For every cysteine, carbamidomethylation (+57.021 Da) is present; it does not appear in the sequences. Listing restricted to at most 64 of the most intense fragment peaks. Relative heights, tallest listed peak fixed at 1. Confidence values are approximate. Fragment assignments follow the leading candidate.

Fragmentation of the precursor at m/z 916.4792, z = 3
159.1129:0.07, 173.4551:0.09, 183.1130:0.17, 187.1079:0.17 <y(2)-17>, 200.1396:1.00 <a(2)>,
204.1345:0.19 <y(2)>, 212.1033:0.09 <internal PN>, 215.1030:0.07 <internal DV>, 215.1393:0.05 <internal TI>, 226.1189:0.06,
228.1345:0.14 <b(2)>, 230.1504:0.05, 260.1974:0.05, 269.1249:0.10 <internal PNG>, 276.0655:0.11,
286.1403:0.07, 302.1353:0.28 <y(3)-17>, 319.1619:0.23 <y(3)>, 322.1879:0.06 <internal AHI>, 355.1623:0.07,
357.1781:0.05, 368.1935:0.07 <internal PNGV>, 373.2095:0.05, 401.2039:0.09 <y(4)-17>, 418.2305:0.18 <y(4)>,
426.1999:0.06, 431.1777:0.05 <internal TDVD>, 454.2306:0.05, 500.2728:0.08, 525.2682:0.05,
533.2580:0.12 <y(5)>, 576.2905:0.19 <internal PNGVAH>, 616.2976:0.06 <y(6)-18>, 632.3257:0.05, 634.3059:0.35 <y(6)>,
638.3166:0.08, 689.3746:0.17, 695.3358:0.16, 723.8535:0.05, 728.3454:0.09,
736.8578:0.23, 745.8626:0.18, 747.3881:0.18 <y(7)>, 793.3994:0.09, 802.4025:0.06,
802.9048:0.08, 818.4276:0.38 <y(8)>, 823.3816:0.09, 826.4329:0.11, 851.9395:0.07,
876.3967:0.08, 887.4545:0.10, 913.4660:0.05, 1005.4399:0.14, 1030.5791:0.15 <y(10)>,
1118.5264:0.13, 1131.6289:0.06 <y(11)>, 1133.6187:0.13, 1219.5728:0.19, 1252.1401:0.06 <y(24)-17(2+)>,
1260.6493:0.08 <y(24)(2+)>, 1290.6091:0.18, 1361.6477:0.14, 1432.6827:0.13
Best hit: NIPNGVAHIHSTFNNTIVAITDVDGK
Chance of being right: 90%
Mods: none
Chemical formula: C120H191N35O39
Precursor mass error: +4.3 ppm
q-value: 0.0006
Protein: Small ribosomal subunit protein uS11 (rpsK, Q8RE42)
Protein positions: 15-40
Observed mass: 2746.416 Da
Stretches of unproven order: N1-I2, P3-N15, I17-V18, G25-K26
Looks chimeric with: SVDVAAATLEEDDQELK (2+), giving y(2) 260.1974, y(5) 632.3257, y(7) 876.3967, y(8) 1005.4399, y(9) 1118.5264, y(10) 1219.5728, y(11) 1290.6091, y(12) 1361.6477, y(13) 1432.6827

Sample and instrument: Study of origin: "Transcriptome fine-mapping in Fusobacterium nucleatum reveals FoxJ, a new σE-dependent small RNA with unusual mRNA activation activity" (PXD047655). The specimen is from Fusobacterium nucleatum subsp. nucleatum ATCC 23726. The sample: strain: ATCC 23726; material: cells; genome: NZ_CP028109.1. Digestion was done with trypsin. MS2 spectra: HCD, acquired on Orbitrap Fusion.